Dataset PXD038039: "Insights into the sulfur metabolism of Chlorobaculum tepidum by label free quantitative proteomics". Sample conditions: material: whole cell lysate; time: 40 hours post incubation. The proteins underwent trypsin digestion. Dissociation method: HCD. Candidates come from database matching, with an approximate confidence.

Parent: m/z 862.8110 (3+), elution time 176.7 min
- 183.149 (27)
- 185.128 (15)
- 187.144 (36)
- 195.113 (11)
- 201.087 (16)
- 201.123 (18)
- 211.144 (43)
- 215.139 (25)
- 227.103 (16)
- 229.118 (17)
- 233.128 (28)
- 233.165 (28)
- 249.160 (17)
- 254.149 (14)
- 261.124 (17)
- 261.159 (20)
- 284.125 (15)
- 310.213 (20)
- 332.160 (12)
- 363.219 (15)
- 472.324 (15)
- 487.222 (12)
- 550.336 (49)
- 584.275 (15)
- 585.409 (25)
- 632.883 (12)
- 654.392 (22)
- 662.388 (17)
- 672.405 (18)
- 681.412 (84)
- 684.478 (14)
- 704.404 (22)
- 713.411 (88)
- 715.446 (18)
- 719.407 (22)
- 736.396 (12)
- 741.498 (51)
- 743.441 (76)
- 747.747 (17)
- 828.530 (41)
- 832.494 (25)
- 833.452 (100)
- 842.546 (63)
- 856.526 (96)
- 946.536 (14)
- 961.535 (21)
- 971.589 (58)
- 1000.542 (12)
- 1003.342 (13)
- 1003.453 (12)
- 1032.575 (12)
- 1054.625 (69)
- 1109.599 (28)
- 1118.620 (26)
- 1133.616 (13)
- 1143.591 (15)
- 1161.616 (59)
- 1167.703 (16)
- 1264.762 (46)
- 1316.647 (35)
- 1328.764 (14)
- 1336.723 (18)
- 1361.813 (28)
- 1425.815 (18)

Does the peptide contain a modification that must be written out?
Yes: oxidation on M15.

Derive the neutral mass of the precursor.
It is 2585.411 Da, since (m/z − 1.00728) × 3 gives that value.

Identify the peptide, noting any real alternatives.
KYLSGLGIEAEPPLM[+15.9949]ETGVIALLR, 0.99

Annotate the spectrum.
472.324 [y4], 585.409 [y5], 684.478 [y6], 741.498 [y7], 842.546 [y8], 971.589 [y9], 1118.620 [y10], 1328.764 [y12], 1425.815 [y13], 713.411 [y13(2+)], 662.388 [b6], 719.407 [b7], 832.494 [b8], 961.535 [b9], 1032.575 [b10], 1161.616 [b11], 1054.625 [y10-64], 1167.703 [y11-64], 1264.762 [y12-64], 1361.813 [y13-64], 681.412 [y13-64(2+)], 704.404 [y13-18(2+)], 1133.616 [a11], 487.222 [int. PLM[+15.9949]E], 584.275 [int. PPLM[+15.9949]E]

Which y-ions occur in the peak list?
y4, y5, y6, y7, y8, y9, y10, y12 and y13.